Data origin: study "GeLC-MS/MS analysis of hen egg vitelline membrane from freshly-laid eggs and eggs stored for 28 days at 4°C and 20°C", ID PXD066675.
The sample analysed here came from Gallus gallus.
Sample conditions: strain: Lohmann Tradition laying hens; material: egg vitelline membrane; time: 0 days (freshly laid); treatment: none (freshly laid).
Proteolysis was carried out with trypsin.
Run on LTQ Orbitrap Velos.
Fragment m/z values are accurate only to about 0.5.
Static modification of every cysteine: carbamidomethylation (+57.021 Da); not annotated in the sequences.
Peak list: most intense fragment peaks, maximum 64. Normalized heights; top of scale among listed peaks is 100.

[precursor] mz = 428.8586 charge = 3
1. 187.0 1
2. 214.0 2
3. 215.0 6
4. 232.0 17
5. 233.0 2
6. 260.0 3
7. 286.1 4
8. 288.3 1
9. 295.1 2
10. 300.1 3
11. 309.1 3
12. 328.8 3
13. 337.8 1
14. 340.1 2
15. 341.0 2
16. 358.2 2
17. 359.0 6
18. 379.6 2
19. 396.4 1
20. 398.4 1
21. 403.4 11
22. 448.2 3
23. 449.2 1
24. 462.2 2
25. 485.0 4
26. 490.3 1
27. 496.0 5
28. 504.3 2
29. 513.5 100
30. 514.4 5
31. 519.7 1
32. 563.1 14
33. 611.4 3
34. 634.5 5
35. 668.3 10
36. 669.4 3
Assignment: CVGYHGYCIR
ID confidence: almost certain, 99%
Mass error: +0.0 ppm; Share of listed intensity explained: 75%; Bonds covered: 7 of 9; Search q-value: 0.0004; Residues the ladder does not order: C8-R10
Assignments: y3 448.2, y4 611.4, y5 668.3, y6++ 403.4, y7++ 485.0, y8++ 513.5, y9++ 563.1, b2 260.0, b5++ 309.1, b6-H2O++ 328.8, a2 232.0, y3 M+1 449.2, y5 M+1 669.4